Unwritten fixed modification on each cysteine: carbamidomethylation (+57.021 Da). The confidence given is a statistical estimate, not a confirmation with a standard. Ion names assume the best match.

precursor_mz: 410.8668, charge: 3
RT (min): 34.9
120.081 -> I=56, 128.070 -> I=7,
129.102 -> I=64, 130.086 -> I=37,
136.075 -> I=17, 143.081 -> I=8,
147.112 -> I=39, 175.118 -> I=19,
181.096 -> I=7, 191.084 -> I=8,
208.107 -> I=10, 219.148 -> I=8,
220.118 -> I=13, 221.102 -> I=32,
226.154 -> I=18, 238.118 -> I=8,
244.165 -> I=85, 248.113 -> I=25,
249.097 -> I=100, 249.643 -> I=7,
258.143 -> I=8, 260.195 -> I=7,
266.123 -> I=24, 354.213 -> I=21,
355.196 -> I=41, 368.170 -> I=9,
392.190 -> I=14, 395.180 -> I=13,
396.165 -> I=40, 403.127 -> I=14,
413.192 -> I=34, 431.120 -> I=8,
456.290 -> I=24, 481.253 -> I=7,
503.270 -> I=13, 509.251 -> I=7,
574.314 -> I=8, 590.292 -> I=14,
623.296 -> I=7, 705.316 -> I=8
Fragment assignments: 147.112 is y1 | 244.165 is y2 | 503.270 is y4 | 590.292 is y5 | 705.316 is y6 | 266.123 is b2 | 413.192 is b3 | 129.102 is y1-18 | 130.086 is y1-17 | 226.154 is y2-18 | 354.213 is y3-18 | 355.196 is y3-17 | 248.113 is b2-18 | 249.097 is b2-17 | 395.180 is b3-18 | 396.165 is b3-17 | 509.251 is b4-17 | 623.296 is b5-18 | 120.081 is F immonium
Hits:
1. QHFLDSMQPK [very high, 99%]
Modifications: none
Mass error: -6.3 ppm
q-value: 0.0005
Protein match: Exonuclease 3'-5' domain-containing protein 2 (Exd2, Q8VEG4)
Neutral mass: 1229.579 Da
Residues the ladder does not order: Q1-H2, M7-Q8

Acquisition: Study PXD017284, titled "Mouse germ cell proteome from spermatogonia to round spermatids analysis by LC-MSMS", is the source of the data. Organism(s): Mus musculus. The sample: material: male germ cells; fraction: fraction 3. Digestion protease: trypsin. Acquisition: HCD on Q Exactive HF.